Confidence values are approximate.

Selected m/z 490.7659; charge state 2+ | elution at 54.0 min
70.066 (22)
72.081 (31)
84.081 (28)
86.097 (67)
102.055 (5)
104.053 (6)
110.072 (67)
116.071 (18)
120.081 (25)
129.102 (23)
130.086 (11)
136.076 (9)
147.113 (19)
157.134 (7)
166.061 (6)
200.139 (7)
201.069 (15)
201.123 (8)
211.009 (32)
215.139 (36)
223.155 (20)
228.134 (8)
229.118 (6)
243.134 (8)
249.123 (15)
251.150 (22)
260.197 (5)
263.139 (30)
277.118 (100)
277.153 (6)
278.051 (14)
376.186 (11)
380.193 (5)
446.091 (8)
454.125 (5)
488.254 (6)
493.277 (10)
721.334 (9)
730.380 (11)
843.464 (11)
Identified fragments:
147.113  y1
260.197  y2
488.254  y3
730.380  y5
843.464  y6
251.150  b2
380.193  b3
493.277  b4
721.334  b5
129.102  y1-H2O
130.086  y1-NH3
223.155  a2
84.081  imm(K-NH3)
86.097  imm(L/I)
102.055  imm(E)
110.072  imm(H)
Candidates: {"HLEIC(nem)LK": "99%"}
Mods: N-ethylmaleimide on C5
Mass error: +1.2 ppm
Bonds covered: 6 of 6
Source protein: Elongation factor 2 (eef-2, P29691)
Measured neutral mass: 979.517 Da
Residues the ladder does not order: none

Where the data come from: Digestion was done with trypsin. For these measurements the instrument was Q Exactive HF and fragmentation was done by HCD.